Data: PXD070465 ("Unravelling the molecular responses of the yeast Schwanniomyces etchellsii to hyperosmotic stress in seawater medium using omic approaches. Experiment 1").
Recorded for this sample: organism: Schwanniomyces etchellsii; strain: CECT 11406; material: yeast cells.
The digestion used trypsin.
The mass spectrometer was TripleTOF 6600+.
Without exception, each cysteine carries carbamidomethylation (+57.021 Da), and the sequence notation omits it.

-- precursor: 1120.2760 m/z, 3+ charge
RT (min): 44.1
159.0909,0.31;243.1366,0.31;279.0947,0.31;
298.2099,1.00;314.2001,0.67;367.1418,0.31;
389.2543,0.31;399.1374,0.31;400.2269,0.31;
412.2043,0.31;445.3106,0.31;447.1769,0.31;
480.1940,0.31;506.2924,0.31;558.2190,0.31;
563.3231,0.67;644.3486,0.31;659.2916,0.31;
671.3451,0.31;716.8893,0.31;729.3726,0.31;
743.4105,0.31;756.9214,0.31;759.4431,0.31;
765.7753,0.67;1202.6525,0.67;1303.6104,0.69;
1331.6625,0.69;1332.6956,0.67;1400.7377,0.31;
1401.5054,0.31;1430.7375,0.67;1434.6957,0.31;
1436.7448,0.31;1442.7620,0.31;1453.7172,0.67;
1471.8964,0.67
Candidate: ALLVPSHVLILDEATAAVDVETDQVLQETIR
ID confidence: 60%
Could also be: none of these (40%)
Measured neutral mass: 3357.806 Da
Peak annotations:
* 389.2543 = y3
* 759.4431 = y6
* 1202.6525 = y10
* 1331.6625 = y11
* 1430.7375 = y12
* 298.2099 = b3